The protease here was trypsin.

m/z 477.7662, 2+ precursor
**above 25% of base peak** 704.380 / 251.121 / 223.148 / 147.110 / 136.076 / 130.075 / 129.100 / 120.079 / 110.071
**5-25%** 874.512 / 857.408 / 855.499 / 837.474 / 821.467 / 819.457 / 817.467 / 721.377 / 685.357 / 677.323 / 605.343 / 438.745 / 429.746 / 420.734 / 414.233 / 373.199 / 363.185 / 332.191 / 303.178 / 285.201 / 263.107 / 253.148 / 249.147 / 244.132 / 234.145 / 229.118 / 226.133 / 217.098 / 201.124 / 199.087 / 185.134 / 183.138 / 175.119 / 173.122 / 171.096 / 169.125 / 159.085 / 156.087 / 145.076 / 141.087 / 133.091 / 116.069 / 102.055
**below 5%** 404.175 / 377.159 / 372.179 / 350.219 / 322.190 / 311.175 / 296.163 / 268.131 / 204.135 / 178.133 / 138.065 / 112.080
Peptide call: HIVELESK (95%)
Modifications: none
Elemental formula: C42H71N11O14
Matched intensity: 19%
Precursor neutral mass: 953.518 Da
Annotated peaks:
imm(H)	110.071
y6	704.380
imm(E)	102.055
y2	234.145
y7	817.467
b6	721.377
y3	363.185
b3	350.219